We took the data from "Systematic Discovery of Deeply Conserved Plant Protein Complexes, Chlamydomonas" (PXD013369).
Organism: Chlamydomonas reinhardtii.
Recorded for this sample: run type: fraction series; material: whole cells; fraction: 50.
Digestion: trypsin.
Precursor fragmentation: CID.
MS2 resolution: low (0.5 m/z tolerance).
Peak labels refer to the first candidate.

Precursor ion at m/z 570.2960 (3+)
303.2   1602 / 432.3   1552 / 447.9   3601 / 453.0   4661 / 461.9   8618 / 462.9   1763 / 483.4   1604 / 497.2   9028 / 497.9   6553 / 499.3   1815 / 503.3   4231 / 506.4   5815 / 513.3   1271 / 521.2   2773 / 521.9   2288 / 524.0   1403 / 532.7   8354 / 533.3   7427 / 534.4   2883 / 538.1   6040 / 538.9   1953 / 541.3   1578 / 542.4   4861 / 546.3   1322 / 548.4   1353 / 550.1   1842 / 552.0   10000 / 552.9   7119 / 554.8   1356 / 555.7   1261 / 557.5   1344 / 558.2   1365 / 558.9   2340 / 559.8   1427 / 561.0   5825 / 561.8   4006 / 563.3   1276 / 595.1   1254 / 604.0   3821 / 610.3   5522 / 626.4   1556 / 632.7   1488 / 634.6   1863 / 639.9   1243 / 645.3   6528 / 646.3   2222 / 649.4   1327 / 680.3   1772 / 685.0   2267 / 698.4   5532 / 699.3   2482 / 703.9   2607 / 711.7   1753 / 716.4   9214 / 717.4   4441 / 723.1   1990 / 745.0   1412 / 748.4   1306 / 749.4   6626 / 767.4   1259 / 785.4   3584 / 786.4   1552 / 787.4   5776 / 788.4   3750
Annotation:
303.2,y3+
432.3,y4+
503.3,y5+
645.3,y7+
716.4,y8+
787.4,y9+
506.4,y11++
698.4,b6+
785.4,b7+
461.9,b8++
497.2,b9++
532.7,b10++
604.0,b12++
703.9,b14++
767.4,b7-H2O+
541.3,a5+
646.3,y7+ M+1
699.3,b6+ M+1
717.4,y8+ M+1
786.4,b7+ M+1
788.4,y9+ M+1
Assignment: RAEVLESHAAAAAEAGR [very strong]
Modified residues: none
Chemical formula: C70H117N25O25
Calculated monoisotopic mass: 1707.8652 Da
Precursor mass error: +0.5 ppm
Explained intensity: 43%
Backbone bonds with an ion: 8 of 16
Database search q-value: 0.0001
Protein's organism: Chlamydomonas reinhardtii